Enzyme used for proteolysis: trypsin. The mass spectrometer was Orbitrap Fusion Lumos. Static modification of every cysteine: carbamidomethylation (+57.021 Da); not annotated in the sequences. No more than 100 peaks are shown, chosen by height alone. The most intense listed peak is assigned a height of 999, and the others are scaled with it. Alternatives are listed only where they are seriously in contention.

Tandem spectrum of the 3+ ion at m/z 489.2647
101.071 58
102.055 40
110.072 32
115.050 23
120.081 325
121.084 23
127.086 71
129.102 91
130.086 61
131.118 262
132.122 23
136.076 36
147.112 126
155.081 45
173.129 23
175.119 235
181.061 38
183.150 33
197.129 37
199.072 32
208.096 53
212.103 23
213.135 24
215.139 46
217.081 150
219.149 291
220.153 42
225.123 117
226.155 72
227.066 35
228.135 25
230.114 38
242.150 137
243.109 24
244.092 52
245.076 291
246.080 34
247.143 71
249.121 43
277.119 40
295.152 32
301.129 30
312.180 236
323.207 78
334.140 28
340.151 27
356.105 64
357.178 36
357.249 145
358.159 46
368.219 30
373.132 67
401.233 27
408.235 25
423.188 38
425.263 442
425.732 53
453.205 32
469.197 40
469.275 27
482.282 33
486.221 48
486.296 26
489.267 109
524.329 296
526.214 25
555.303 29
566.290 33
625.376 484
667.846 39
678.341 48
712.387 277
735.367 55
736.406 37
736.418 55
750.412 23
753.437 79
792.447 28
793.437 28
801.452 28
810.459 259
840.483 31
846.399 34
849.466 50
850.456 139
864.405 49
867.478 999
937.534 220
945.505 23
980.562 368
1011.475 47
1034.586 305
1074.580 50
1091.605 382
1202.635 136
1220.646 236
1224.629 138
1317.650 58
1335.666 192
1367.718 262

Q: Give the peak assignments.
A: 867.48 y8, 625.38 y5, 425.26 y3, 1091.61 y10-H2O, 980.56 y9, 524.33 y4, 245.08 internal-DE, 810.46 y7, 312.18 y2, 175.12 y1, 1335.67 y12-NH3, 217.08 internal-DE-CO, 850.46 y8-NH3, 1224.63 y11, 242.15 b2, 225.12 b2-NH3, 489.27 parent+++, 753.44 y6, 373.13 internal-QDE, 101.07 Imm-Q, 425.73 y8-NH3++, 244.09 internal-QD, 849.47 y8-H2O, 486.22 b4, 358.16 internal-DEL, 469.20 b4-NH3, 102.06 Imm-E, 667.85 y12-H2O++, 230.11 internal-QT, 736.41 y6-NH3, 357.18 b3, 227.07 internal-DE-H2O, 246.08 internal-DE iso1, 295.15 y2-NH3, 110.07 Imm-H, 368.22 y6-H2O++, 555.30 y10++, 793.44 y7-NH3, 792.45 y7-H2O, 340.15 b3-NH3, 228.14 internal-LGG, 408.24 y3-NH3, 243.11 internal-GGQ, 213.14 y3++, 115.05 internal-GG, 212.10 internal-QT-H2O

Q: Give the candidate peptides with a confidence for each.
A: LQDELGGQTVLHR - 99%

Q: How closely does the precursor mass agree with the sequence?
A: Calculated m/z: 489.2634; error: +2.6 ppm.